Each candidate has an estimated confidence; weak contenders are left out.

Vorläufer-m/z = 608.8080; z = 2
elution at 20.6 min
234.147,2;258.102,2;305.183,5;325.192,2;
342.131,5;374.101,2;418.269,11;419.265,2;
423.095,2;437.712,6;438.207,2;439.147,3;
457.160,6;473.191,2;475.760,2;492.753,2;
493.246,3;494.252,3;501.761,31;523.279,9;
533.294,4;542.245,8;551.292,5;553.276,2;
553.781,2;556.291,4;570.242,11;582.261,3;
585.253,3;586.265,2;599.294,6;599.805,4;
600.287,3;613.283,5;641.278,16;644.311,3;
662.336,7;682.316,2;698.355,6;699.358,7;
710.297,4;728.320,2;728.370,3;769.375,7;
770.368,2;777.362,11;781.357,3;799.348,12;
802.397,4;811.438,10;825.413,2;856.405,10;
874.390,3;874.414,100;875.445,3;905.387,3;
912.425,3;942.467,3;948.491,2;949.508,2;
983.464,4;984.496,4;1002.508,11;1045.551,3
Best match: DVKPDEDLASK
Confidence: almost certain, 99%
Calculated mass: 1215.5983 Da | Matched intensity: 68% | Bonds covered: 9 of 10 | Protein's organism: Homo sapiens | Order not shown by the fragments: S10-K11
Ions assigned: [(234.15, "y2"), (305.18, "y3"), (418.27, "y4"), (533.29, "y5"), (662.34, "y6"), (777.36, "y7"), (874.41, "y8"), (437.71, "y8(2+)"), (1002.51, "y9"), (501.76, "y9(2+)"), (551.29, "y10(2+)"), (799.35, "b7"), (912.43, "b8"), (983.46, "b9"), (856.41, "y8-H2O"), (984.50, "y9-H2O"), (492.75, "y9-H2O(2+)"), (493.25, "y9-NH3(2+)"), (325.19, "b3-H2O"), (599.81, "p-H2O(2+)"), (600.29, "p-NH3(2+)"), (342.13, "PDE internal"), (457.16, "PDED internal"), (473.19, "DEDL internal"), (570.24, "PDEDL internal"), (641.28, "PDEDLA internal")]
Probable second peptide in the scan: GIPHLVTHDAR (2+, m/z 608.33): y5 599.29, y6 698.36, y7 811.44, y9 1045.55

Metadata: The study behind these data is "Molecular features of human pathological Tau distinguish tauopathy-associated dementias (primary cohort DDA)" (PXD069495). The sample derives from Homo sapiens. Conditions of this sample: material: cerebral cortex; clinical group: chronic traumatic encephalopathy; extract: sarkosyl-insoluble fraction. Digestion was done with trypsin. Note that the instrument was timsTOF Pro.